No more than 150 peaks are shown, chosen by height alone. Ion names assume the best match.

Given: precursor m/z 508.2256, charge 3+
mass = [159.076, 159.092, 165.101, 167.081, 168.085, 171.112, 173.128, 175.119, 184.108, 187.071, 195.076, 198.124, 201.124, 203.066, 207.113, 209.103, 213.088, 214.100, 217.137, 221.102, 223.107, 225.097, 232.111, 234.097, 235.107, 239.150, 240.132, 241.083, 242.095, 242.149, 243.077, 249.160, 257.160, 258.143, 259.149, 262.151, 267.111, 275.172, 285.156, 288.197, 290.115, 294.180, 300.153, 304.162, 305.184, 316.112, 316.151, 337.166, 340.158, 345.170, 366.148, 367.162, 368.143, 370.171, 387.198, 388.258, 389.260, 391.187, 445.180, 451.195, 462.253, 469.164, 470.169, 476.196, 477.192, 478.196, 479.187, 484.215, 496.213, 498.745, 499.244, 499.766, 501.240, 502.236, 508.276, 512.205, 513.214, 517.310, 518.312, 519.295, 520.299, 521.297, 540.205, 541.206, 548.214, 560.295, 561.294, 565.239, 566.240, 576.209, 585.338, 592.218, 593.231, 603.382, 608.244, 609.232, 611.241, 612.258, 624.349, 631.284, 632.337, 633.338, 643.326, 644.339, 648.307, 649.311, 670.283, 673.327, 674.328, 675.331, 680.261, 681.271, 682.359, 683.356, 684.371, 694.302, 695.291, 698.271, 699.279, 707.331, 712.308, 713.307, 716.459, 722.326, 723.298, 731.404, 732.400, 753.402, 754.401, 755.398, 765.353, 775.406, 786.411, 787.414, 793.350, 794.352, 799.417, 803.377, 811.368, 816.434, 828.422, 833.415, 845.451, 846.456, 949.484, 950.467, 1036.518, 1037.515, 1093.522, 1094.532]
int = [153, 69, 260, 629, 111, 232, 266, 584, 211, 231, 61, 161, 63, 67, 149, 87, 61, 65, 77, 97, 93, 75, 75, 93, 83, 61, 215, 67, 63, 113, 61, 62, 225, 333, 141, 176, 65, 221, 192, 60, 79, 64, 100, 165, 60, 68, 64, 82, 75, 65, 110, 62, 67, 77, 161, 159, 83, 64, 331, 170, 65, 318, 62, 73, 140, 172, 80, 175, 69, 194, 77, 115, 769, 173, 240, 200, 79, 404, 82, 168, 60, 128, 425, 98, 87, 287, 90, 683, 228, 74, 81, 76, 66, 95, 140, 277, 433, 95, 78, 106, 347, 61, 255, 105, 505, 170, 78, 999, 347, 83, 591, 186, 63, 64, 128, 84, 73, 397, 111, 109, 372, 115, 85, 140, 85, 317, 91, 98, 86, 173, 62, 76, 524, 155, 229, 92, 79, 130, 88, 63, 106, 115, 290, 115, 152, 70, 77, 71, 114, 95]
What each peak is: 175.12: y(1) | 203.07: b(2) | 304.16: y(2) | 387.20: y(3)-64 | 451.20: y(3) | 469.16: b(4) | 470.17: b(4)+i | 501.24: y(4)-64 | 540.21: b(5) | 541.21: b(5)+i | 548.21: y(4)-17 | 565.24: y(4) | 566.24: y(4)+i | 593.23: b(6)-18 | 611.24: b(6) | 648.31: y(5)-64 | 649.31: y(5)-64+i | 670.28: a(7) | 680.26: b(7)-18 | 681.27: b(7)-18+i | 694.30: y(5)-18 | 698.27: b(7) | 699.28: b(7)+i | 712.31: y(5) | 713.31: y(5)+i | 793.35: b(8)-18 | 794.35: b(8)-18+i
Best match: DSEHAASLFNM(+15.99)ER, 0.99
Mods: oxidation on M11; Formula: C62H95N19O24S; Precursor error: +2.1 ppm; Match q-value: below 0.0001; Order not fixed by the main ion series: D1-S2, E3-H4

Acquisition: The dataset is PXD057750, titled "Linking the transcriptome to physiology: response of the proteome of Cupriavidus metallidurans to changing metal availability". The sample was prepared from Cupriavidus metallidurans CH34. Conditions of this sample: medium: Tris-buffered mineral salt medium with sodium gluconate. Protein digestion was performed with trypsin. The fragmentation method was HCD, and the measurements were made on Orbitrap Exploris 480.